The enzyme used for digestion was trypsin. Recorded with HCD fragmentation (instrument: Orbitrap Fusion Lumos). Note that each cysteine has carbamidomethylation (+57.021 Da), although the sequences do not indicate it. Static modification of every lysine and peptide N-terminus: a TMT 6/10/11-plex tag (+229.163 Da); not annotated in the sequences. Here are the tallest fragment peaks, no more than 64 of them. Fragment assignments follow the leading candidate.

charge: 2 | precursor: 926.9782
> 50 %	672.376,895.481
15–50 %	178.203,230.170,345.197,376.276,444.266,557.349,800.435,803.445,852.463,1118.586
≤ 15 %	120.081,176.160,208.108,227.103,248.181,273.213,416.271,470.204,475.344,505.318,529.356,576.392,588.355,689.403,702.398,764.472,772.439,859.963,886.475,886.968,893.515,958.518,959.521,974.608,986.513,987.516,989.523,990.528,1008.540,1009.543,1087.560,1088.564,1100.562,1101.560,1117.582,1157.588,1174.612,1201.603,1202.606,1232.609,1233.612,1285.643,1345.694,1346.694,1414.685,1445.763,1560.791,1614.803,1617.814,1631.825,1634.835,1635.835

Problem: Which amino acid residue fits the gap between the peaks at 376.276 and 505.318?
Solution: The gap is 129.042, which matches glutamate (E), residue mass 129.043.

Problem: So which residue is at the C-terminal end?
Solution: Lysine (K)

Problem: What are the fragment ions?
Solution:
  230.170 intact tag
  345.197 b(1)
  376.276 y(1)
  416.271 a(2)
  444.266 b(2)
  505.318 y(2)
  529.356 a(3)
  557.349 b(3)
  588.355 y(3)-CH4SO
  672.376 b(4)
  702.398 y(4)-CH4SO
  772.439 a(5)
  800.435 b(5)
  803.445 y(5)-CH4SO
  958.518 a(6)
  959.521 a(6) M+1
  986.513 b(6)
  989.523 y(6)-CH4SO
  1087.560 b(7)
  1117.582 y(7)-CH4SO
  1201.603 b(8)
  1232.609 y(8)-CH4SO
  1345.694 y(9)-CH4SO

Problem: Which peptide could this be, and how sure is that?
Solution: DVLDQWTNM[Oxidation]EK, 99%

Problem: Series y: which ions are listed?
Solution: y1 and y2.